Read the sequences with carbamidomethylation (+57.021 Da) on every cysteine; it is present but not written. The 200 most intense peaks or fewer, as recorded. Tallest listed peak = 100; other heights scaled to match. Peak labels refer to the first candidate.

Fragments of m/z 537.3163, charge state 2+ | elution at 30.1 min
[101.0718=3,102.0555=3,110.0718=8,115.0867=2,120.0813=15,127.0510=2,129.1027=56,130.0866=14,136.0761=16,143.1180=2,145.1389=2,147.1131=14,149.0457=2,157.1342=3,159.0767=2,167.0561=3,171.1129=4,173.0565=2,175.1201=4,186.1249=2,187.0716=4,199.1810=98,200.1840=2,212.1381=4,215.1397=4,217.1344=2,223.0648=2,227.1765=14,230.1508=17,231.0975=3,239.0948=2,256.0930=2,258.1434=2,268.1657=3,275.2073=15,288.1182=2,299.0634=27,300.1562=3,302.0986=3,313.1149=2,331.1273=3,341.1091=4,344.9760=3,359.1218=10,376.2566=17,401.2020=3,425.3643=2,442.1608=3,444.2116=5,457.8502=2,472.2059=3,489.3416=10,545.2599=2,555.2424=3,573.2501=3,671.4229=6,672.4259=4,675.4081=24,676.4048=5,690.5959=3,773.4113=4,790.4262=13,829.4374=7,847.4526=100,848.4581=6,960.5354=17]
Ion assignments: y(1) +K at 147.1131, y(2) +K at 275.2073, y(3) +T at 376.2566, y(4) +L at 489.3416, y(6) +GE at 675.4081, y(7) +N(+0.98) at 790.4262, y(8) +G at 847.4526, y(9) +L at 960.5354, b(2) +LL at 227.1765, y(1)-H2O at 129.1027, y(1)-NH3 at 130.0866, y(7)-NH3 at 773.4113, y(8)-H2O at 829.4374, a(2) at 199.1810, int LG-CO at 143.1180, int GE-CO at 159.0767, int LG at 171.1129, int GN(+0.98) at 173.0565, int GE at 187.0716, int TK-H2O at 212.1381, int LT at 215.1397, int TK at 230.1508, int GEL at 300.1562, int N(+0.98)GE at 302.0986, int GN(+0.98)GE at 359.1218, int GELT at 401.2020, imm E at 102.0555, a(2) isotope at 200.1840, y(8) isotope at 848.4581
First choice: LLGN(+0.98)GELTKK (0.99)
Elemental formula: C47H84N12O16
Calculated mass: 1072.6128 Da
Intensity explained: 74%
Cleavages seen: 8 of 9
Order taken from the database: G5-E6

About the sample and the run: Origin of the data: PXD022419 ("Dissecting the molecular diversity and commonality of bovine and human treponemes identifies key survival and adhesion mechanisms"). Recorded for this sample: material: cell pellet. Proteolysis: trypsin. For these measurements the instrument was Q Exactive.